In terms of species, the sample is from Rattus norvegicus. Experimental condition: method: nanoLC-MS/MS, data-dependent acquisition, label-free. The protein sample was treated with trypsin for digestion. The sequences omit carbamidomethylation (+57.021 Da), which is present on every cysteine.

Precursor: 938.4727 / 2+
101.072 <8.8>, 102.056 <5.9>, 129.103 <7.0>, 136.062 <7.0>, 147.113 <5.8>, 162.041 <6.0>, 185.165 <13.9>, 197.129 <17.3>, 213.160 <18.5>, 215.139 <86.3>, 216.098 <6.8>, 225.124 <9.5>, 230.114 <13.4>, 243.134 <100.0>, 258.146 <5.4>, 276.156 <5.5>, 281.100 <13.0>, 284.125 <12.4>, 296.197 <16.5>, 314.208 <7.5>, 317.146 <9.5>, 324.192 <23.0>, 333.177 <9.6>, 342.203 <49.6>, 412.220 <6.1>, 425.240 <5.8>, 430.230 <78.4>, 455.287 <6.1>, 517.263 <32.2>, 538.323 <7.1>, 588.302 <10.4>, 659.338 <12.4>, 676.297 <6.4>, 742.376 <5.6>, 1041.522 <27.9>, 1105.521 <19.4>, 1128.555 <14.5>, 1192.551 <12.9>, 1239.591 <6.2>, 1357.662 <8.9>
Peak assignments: 243.134 b2; 215.139 a2; 430.230 y4; 342.203 b3; 517.263 y5; 1041.522 y11-64; 324.192 b3-18; 1105.521 y11; 213.160 IV internal; 1128.555 y12-64; 185.165 IV-28 internal; 230.114 TQ internal; 1192.551 y12; 659.338 y7; 284.125 PGE internal; 588.302 y6; 333.177 y3; 225.124 b2-18; 317.146 TQS internal; 1357.662 y14-64; 101.072 immonium Q; 314.208 a3; 538.323 b5-18; 129.103 y1-18; 216.098 QS internal; 412.220 y4-18; 455.287 b4; 102.056 a1; 147.113 y1; 742.376 y8-64; 276.156 y2; 258.146 y2-18
Likeliest peptide: EIVLTQSPTTM[Oxidation]AASPGEK
Match confidence: very strong
Could also be: none in contention
Monoisotopic mass: 1874.9295 Da; Bond coverage: 12 of 17; Precursor neutral mass: 1874.931 Da; Order not shown by the fragments: E1-I2, T5-Q6, P8-M11